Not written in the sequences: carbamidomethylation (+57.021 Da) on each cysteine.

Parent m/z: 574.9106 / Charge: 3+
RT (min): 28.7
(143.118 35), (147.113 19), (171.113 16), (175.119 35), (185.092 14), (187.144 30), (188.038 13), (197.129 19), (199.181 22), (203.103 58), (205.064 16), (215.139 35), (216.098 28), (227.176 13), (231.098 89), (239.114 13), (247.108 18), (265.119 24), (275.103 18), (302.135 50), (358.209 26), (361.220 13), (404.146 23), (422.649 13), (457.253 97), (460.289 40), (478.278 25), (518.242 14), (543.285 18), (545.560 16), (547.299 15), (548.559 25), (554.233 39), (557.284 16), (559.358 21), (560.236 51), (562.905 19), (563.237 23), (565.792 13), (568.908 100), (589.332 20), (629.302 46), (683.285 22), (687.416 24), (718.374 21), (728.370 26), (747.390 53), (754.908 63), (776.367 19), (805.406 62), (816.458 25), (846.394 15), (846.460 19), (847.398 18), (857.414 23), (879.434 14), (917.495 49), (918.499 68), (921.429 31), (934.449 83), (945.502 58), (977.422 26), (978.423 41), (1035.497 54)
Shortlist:
#1 HTGPNSPDTANDGFVR plus a calcium ion in place of two protons (+37.947 Da), site not determined: 35%
Neutral mass: 1721.710 Da
Interpreted peaks: 568.908 -> p-H2O^3+, 175.119 -> y1, 478.278 -> y4, 879.434 -> y8, 239.114 -> b2, 422.649 -> b8^2+

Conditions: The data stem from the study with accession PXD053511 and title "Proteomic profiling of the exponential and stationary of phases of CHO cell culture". Sample: Cricetulus griseus. Cells treated briefly with cycloheximide, pelleted, RIPA lysis with sonication, semi-automated SP3 tryptic digestion; nano-LC C18 (50 cm PepMap) 140 min gradient, Orbitrap Eclipse positive-mode DDA with HCD, Orbitrap MS2. Experimental condition: strain: CHO-K1GS (non-antibody producing); material: cell pellet; medium: CD FortiCHO with 4 mM L-glutamine; treatment: cycloheximide before harvest; dose: 100 µg/ml for 5 min; time: 96 h (exponential phase). Digestion: trypsin. Setup: Orbitrap Eclipse, HCD.